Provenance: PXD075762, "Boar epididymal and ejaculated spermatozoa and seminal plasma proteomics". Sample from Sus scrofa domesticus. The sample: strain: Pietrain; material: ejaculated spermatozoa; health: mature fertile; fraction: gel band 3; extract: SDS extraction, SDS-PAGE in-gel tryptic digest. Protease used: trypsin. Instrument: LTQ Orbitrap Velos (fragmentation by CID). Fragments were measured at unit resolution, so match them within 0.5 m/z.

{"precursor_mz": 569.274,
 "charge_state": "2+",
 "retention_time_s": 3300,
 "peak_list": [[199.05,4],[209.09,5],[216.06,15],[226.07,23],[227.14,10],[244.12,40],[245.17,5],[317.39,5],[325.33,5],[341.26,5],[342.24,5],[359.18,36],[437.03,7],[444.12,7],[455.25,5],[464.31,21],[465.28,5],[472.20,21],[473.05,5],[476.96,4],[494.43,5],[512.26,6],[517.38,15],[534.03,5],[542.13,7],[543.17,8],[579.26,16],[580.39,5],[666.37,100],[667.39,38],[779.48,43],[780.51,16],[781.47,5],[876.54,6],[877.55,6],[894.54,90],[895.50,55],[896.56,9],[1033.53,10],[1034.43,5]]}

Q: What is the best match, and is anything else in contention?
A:
  NEDLSDFGLK (secure)

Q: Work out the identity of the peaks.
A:
| m/z | ion |
|---|---|
| 216.06 | a2 |
| 226.07 | b2-H2O |
| 244.12 | b2 |
| 317.39 | y3 |
| 341.26 | b3-H2O |
| 342.24 | b3-NH3 |
| 359.18 | b3 |
| 455.25 | b4-NH3 |
| 464.31 | y4 |
| 465.28 | y4 isotope |
| 472.20 | b4 |
| 473.05 | b4 isotope |
| 512.26 | y9++ |
| 542.13 | b5-NH3 |
| 579.26 | y5 |
| 580.39 | y5 isotope |
| 666.37 | y6 |
| 667.39 | y6 isotope |
| 779.48 | y7 |
| 780.51 | y7 isotope |
| 876.54 | y8-H2O |
| 877.55 | y8-NH3 |
| 894.54 | y8 |
| 895.50 | y8 isotope |

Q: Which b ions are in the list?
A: b2, b3 and b4.

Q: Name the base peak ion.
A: Ion y6 is the peak at m/z 666.37: the last 6 residues (SDFGLK), charge 1+.